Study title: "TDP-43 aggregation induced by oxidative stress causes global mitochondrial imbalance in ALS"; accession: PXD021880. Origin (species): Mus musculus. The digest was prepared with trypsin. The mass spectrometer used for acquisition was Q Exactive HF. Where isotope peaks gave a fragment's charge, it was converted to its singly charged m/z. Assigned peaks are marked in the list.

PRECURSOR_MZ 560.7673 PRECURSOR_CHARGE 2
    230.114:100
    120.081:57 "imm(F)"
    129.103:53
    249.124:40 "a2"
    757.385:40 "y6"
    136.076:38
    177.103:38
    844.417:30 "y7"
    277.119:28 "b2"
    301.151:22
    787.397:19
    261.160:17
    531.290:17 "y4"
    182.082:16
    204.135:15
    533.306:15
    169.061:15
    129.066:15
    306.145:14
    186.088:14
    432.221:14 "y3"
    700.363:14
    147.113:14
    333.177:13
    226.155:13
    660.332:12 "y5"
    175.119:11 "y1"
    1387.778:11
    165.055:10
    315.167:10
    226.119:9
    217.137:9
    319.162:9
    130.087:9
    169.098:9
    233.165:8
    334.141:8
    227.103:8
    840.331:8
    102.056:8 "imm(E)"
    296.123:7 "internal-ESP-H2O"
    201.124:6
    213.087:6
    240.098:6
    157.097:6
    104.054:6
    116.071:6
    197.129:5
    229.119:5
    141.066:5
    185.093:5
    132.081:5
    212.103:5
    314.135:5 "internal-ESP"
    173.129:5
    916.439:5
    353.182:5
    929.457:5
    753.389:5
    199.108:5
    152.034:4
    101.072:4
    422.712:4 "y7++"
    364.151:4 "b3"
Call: FESPEVAE(+57.02)R (favoured)
Observed mass: 1119.520 Da